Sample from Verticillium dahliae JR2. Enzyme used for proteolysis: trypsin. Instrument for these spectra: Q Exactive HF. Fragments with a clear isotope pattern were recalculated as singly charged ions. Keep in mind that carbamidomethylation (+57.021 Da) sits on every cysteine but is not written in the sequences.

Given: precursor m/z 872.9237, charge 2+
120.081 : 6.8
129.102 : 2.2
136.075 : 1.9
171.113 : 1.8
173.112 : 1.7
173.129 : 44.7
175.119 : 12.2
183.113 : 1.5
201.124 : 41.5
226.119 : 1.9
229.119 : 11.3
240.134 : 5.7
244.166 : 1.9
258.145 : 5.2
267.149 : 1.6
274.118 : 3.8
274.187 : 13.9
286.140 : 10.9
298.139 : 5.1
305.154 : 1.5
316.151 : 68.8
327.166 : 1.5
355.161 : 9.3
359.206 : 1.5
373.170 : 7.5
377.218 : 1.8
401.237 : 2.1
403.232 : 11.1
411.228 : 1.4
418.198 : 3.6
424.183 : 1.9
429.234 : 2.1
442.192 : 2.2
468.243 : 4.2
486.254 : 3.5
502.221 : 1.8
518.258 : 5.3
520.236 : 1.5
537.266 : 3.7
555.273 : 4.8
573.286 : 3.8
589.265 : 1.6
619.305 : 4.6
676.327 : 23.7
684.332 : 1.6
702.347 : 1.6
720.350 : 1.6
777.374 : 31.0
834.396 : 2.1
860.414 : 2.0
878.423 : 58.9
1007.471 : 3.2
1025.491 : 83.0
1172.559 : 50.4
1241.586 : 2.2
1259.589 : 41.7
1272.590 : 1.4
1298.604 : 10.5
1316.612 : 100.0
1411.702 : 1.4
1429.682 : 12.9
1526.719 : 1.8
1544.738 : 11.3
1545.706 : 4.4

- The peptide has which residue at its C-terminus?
  Arginine (R)

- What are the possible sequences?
  1) SLDLGSFFTTGTDEVR, probability 99%

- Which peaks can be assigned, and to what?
  - 175.119: y1+ +R
- 274.187: y2+ +V
- 403.232: y3+ +E
- 518.258: y4+ +D
- 619.305: y5+ +T
- 676.327: y6+ +G
- 777.374: y7+ +T
- 878.423: y8+ +T
- 1025.491: y9+ +F
- 1172.559: y10+ +F
- 1259.589: y11+ +S
- 1316.612: y12+ +G
- 1544.738: y14+ +DL
- 201.124: b2+ +SL
- 316.151: b3+ +D
- 429.234: b4+ +L
- 486.254: b5+ +G
- 573.286: b6+ +S
- 720.350: b7+ +F
- 860.414: y8-H2O+
- 1007.471: y9-H2O+
- 1241.586: y11-H2O+
- 1298.604: y12-H2O+
- 1526.719: y14-H2O+
- 183.113: b2-H2O+
- 298.139: b3-H2O+
- 411.228: b4-H2O+
- 468.243: b5-H2O+
- 555.273: b6-H2O+
- 702.347: b7-H2O+
- 173.129: a2+
- 401.237: a4+
- 171.113: int(LG)
- 229.119: int(LD)
- 240.134: int(LGS-H2O)
- 258.145: int(LGS)
- 286.140: int(DLG)
- 373.170: int(DLGS)
- 120.081: imm F

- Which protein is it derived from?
  Obg-like ATPase 1 (BJF96_g7614, A0A2J8BWH0), residues 304 to 319.

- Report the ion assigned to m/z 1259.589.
  The signal at m/z 1259.589 is annotated y11+: the last 11 residues (SFFTTGTDEVR), charge 1+.

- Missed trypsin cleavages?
  Zero.